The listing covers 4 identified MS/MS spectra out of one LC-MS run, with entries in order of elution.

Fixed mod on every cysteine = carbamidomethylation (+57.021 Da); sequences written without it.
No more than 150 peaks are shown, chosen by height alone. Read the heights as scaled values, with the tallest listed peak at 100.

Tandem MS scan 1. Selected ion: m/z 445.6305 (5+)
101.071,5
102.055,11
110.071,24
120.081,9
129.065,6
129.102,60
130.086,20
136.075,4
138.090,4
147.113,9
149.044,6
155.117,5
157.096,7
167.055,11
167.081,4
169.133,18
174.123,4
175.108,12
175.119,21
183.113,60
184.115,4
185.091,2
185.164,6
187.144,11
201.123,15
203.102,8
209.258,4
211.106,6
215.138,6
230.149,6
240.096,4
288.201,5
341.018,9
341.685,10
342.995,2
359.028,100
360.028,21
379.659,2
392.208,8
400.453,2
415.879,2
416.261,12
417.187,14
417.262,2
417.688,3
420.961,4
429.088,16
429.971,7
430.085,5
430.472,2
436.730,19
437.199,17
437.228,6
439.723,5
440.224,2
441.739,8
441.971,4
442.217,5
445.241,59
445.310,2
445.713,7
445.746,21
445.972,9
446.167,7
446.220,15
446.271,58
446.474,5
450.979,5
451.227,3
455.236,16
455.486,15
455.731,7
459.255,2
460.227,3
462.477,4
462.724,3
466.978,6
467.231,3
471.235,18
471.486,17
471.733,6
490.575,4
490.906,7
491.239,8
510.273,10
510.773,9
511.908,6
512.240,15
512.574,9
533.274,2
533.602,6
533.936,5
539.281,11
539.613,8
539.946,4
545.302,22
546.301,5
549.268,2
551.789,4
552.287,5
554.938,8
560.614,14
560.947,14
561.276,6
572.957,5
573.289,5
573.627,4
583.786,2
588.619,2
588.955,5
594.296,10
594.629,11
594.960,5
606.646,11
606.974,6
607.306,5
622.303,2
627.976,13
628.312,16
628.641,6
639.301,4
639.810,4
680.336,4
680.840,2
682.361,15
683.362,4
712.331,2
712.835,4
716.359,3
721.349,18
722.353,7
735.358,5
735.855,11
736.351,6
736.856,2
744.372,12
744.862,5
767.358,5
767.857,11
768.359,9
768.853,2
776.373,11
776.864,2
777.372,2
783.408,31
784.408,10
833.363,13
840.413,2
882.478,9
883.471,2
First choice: EVITTKQEQM[Oxidation]HVTHEQIR isolated at M+1
How sure: 0.99
Also possible: -
Calculated mass: 2222.1114 Da | Intensity explained: 28% | Backbone bonds with an ion: 13 of 17
Labelled peaks: 101.07 [Q immonium] | 102.06 [a1] | 110.07 [H immonium] | 175.12 [y1] | 201.12 [a2] | 211.11 [b2-18] | 288.20 [y2] | 341.69 [y5^2+] | 392.21 [y6^2+] | 416.26 [y3] | 417.26 [y3 M+1] | 441.74 [y7^2+] | 459.26 [internal-TTKQ] | 510.27 [y8^2+] | 510.77 [y8^2+ M+1] | 545.30 [y4] | 546.30 [y4 M+1] | 551.79 [y9-64^2+] | 552.29 [y9-64^2+ M+1] | 560.61 [y13^3+] | 560.95 [y13^3+ M+1] | 561.28 [y13^3+ M+2] | 583.79 [y9^2+] | 594.30 [y14^3+] | 594.63 [y14^3+ M+1] | 594.96 [y14^3+ M+2] | 627.98 [y15^3+] | 628.31 [y15^3+ M+1] | 628.64 [y15^3+ M+2] | 639.30 [y10-17^2+] | 682.36 [y5] | 683.36 [y5 M+1] | 744.37 [y12-64^2+] | 767.36 [y12-18^2+] | 767.86 [y12-17^2+] | 768.36 [y12-17^2+ M+1] | 768.85 [y12-17^2+ M+2] | 776.37 [y12^2+] | 783.41 [y6] | 784.41 [y6 M+1] | 840.41 [y13^2+] | 882.48 [y7]

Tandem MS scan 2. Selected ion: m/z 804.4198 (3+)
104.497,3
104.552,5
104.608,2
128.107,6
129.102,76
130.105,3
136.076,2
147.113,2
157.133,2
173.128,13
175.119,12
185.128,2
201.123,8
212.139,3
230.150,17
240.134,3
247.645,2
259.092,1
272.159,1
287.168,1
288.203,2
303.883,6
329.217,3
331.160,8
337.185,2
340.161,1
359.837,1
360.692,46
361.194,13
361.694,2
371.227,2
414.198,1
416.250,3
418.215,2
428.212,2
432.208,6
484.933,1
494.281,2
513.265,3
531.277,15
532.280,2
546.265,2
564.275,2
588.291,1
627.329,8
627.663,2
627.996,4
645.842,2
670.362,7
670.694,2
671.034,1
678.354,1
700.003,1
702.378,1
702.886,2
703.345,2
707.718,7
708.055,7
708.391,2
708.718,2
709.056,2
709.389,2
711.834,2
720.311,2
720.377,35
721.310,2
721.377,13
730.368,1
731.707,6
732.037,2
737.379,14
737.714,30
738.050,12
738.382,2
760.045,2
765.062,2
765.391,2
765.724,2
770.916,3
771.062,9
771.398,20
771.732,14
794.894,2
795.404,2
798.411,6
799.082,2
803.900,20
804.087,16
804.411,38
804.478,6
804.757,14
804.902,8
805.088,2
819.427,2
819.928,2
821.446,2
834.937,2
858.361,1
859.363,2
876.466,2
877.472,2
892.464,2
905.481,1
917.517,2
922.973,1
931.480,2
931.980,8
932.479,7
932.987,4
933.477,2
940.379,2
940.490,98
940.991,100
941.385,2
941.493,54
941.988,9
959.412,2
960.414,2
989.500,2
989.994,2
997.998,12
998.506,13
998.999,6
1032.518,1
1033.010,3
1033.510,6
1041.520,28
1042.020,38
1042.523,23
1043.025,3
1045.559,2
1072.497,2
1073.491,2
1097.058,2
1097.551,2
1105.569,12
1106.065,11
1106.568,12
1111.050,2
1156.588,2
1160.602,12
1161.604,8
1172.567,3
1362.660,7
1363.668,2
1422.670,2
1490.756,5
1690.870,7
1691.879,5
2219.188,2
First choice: VTKSDPNQHLTIIQDPEYRR isolated at M+1
How sure: 0.99
Also possible: -
Calculated mass: 2409.2401 Da | Intensity explained: 68% | Backbone bonds with an ion: 12 of 19
Labelled peaks: 136.08 [Y immonium] | 173.13 [a2] | 175.12 [y1] | 201.12 [b2] | 212.14 [internal-TK-18] | 230.15 [internal-TK] | 247.65 [y3^2+] | 329.22 [b3] | 331.16 [internal-KSD] | 340.16 [internal-PNQ] | 360.69 [y5^2+] | 361.19 [y5^2+ M+1] | 361.69 [y5^2+ M+2] | 416.25 [b4] | 428.21 [internal-KSDP] | 432.21 [internal-TKSD] | 494.28 [y3] | 513.27 [b5-18] | 531.28 [b5] | 532.28 [b5 M+1] | 546.27 [internal-PEYR] | 645.84 [y10^2+] | 702.38 [y11^2+] | 702.89 [y11^2+ M+1] | 703.35 [y5-17] | 720.38 [y5] | 721.38 [y5 M+1] | 737.38 [y18^3+] | 737.71 [y18^3+ M+1] | 738.05 [y18^3+ M+2] | 738.38 [y18^3+ M+3] | 770.92 [y12^2+] | 771.06 [y19^3+] | 771.40 [y19^3+ M+1] | 771.73 [y19^3+ M+2] | 798.41 [precursor-17^3+] | 804.09 [precursor^3+] | 834.94 [y13^2+] | 931.48 [y15-18^2+] | 931.98 [y15-17^2+] | 932.48 [y15-17^2+ M+1] | 932.99 [y15-17^2+ M+2] | 940.49 [y15^2+] | 940.99 [y15^2+ M+1] | 941.49 [y15^2+ M+2] | 941.99 [y15^2+ M+3] | 998.00 [y16^2+] | 998.51 [y16^2+ M+1] | 999.00 [y16^2+ M+2] | 1032.52 [y17-18^2+] | 1033.01 [y17-17^2+] | 1033.51 [y17-17^2+ M+1] | 1041.52 [y17^2+] | 1042.02 [y17^2+ M+1] | 1042.52 [y17^2+ M+2] | 1043.03 [y17^2+ M+3] | 1097.06 [y18-17^2+] | 1097.55 [y18-17^2+ M+1] | 1105.57 [y18^2+] | 1106.07 [y18^2+ M+1] | 1106.57 [y18^2+ M+2] | 1690.87 [b15] | 1691.88 [b15 M+1]

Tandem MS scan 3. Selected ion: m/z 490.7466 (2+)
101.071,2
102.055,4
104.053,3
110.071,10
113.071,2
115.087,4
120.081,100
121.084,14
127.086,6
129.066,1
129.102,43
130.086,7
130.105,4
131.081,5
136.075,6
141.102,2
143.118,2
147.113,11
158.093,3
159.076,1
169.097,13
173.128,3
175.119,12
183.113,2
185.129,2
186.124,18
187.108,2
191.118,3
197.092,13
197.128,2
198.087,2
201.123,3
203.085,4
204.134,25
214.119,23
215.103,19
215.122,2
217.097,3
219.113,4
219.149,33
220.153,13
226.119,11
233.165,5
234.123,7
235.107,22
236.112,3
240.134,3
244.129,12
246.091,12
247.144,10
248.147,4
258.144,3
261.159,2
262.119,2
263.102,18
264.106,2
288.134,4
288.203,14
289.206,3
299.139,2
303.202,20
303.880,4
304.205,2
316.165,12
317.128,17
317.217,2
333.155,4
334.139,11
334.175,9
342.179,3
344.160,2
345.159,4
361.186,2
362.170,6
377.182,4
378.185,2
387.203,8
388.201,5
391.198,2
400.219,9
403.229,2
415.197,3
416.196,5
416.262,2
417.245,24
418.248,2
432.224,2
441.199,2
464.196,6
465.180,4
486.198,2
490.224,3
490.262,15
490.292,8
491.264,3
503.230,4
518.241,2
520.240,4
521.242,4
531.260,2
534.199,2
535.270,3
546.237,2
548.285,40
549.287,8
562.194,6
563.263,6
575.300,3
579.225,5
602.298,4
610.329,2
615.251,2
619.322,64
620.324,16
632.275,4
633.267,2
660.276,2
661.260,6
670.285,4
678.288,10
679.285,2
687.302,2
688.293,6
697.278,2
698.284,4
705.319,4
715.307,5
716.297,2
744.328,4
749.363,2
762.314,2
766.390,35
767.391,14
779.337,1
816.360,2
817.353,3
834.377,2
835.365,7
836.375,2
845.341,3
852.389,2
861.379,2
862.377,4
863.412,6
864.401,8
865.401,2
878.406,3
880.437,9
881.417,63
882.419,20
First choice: VN[Deamidated]FAMNVGK
How sure: 0.99
Also possible: -
Calculated mass: 979.4797 Da | Precursor mass error: -1.1 ppm | Intensity explained: 64% | Backbone bonds with an ion: 8 of 8
Labelled peaks: 104.05 [M immonium] | 120.08 [F immonium] | 121.08 [F immonium M+1] | 129.10 [y1-18] | 130.09 [y1-17] | 130.11 [y1-18 M+1] | 147.11 [y1] | 186.12 [y2-18] | 187.11 [a2] | 191.12 [internal-FA-28] | 197.09 [b2-18] | 203.09 [internal-AM] | 204.13 [y2] | 214.12 [internal-NV] | 215.10 [b2] | 215.12 [internal-NV M+1] | 219.11 [internal-FA] | 235.11 [internal-N[Deamidated]F-28] | 236.11 [internal-N[Deamidated]F-28 M+1] | 246.09 [internal-MN] | 263.10 [internal-N[Deamidated]F] | 264.11 [internal-N[Deamidated]F M+1] | 303.20 [y3] | 304.21 [y3 M+1] | 317.13 [internal-AMN] | 334.14 [internal-N[Deamidated]FA] | 334.18 [a3] | 344.16 [b3-18] | 345.16 [internal-MNV] | 362.17 [b3] | 400.22 [y4-17] | 415.20 [b4-18] | 416.20 [internal-AMNV] | 417.25 [y4] | 418.25 [y4 M+1] | 464.20 [internal-FAMN] | 465.18 [internal-N[Deamidated]FAM] | 531.26 [y5-17] | 546.24 [b5-18] | 548.29 [y5] | 549.29 [y5 M+1] | 602.30 [y6-17] | 619.32 [y6] | 620.32 [y6 M+1] | 660.28 [b6-18] | 661.26 [b6-17] | 678.29 [b6] | 749.36 [y7-17] | 766.39 [y7] | 767.39 [y7 M+1] | 817.35 [b8-17] | 834.38 [b8] | 881.42 [y8] | 882.42 [y8 M+1]

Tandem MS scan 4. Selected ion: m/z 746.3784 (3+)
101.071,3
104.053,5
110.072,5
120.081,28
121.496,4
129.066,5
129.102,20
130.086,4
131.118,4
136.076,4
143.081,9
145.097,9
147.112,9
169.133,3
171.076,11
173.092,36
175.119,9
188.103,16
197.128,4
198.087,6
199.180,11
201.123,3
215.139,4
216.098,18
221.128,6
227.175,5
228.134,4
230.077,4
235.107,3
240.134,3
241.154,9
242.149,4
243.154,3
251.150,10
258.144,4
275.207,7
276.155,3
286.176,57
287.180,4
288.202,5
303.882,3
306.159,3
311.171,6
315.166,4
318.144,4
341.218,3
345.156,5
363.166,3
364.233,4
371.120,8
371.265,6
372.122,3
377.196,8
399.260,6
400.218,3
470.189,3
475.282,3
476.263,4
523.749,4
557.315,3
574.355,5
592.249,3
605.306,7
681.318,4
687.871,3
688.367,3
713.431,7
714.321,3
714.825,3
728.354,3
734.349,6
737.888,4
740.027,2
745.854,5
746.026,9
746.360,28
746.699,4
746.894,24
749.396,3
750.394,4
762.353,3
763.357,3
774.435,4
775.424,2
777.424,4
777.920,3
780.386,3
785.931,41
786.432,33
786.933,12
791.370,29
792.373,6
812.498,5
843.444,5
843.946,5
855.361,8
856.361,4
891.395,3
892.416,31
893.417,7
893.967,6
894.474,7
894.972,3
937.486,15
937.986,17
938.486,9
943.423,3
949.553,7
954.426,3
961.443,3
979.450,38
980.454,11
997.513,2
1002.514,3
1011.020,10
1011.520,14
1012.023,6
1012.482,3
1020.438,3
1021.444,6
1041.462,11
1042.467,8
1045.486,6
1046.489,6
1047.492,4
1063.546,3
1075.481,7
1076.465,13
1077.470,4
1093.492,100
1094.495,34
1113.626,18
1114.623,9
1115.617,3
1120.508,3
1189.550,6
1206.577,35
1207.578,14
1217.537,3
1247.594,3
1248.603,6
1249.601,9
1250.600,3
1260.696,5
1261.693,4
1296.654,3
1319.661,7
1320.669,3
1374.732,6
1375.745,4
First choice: NTFSTDPVNFPNKAEGLEKK isolated at M+1
How sure: 0.99
Also possible: -
Calculated mass: 2235.1172 Da | Intensity explained: 29% | Backbone bonds with an ion: 12 of 19
Labelled peaks: 120.08 [F immonium] | 129.10 [y1-18] | 130.09 [y1-17] | 147.11 [y1] | 188.10 [a2] | 198.09 [b2-18] | 216.10 [b2] | 275.21 [y2] | 311.17 [internal-PVN] | 345.16 [b3-18] | 363.17 [b3] | 557.32 [y10^2+] | 574.36 [y5] | 687.87 [y12^2+] | 688.37 [y12^2+ M+1] | 774.44 [y7] | 777.42 [y14-17^2+] | 777.92 [y14-17^2+ M+1] | 785.93 [y14^2+] | 786.43 [y14^2+ M+1] | 786.93 [y14^2+ M+2] | 843.44 [y15^2+] | 843.95 [y15^2+ M+1] | 893.97 [y16^2+] | 894.47 [y16^2+ M+1] | 894.97 [y16^2+ M+2] | 937.49 [y17^2+] | 937.99 [y17^2+ M+1] | 938.49 [y17^2+ M+2] | 1002.51 [y18-17^2+] | 1011.02 [y18^2+] | 1011.52 [y18^2+ M+1] | 1012.02 [y18^2+ M+2] | 1113.63 [y10] | 1114.62 [y10 M+1] | 1115.62 [y10 M+2] | 1260.70 [y11] | 1261.69 [y11 M+1] | 1374.73 [y12] | 1375.75 [y12 M+1]

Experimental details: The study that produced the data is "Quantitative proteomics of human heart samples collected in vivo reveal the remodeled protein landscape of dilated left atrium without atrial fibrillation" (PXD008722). Derived from Homo sapiens. Conditions of this sample: material: right atrium biopsy; clinical group: mitral valve regurgitation; fraction: 12. Digestion of the proteins employed trypsin. These are HCD spectra acquired on Q Exactive.